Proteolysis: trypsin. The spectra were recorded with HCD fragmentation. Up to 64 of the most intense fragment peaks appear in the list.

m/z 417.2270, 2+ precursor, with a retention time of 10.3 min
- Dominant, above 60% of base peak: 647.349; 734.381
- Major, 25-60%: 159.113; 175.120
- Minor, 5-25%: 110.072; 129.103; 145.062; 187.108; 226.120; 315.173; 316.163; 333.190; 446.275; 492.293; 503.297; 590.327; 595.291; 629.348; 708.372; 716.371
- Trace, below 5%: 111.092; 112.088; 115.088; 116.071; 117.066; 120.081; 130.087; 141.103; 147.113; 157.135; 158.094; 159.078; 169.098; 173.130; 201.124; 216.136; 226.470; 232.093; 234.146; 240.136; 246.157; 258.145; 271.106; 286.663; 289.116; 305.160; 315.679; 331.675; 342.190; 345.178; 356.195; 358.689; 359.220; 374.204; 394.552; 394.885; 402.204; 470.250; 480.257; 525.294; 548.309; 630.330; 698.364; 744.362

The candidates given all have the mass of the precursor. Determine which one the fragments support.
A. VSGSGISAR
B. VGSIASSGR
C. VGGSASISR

Answer: A

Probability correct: 0.99
Interpreted peaks:
112.088: R-NH3 immonium
117.066: internal SG-CO
145.062: internal SG
158.094: y1-NH3
159.078: internal SA
159.113: a2
169.098: b2-H2O
173.130: internal IS-CO
175.120: y1
187.108: b2
201.124: internal IS
216.136: a3
226.120: b3-H2O
232.093: internal SGS
240.136: internal SGI-H2O
246.157: y2
258.145: internal SGI
286.663: y6-H2O++
289.116: internal SGSG
315.173: y7-H2O++
316.163: y3-NH3
333.190: y3
345.178: internal SGIS
358.689: y8-H2O++
446.275: y4
503.297: y5
590.327: y6
630.330: y7-NH3
647.349: y7
716.371: y8-H2O
734.381: y8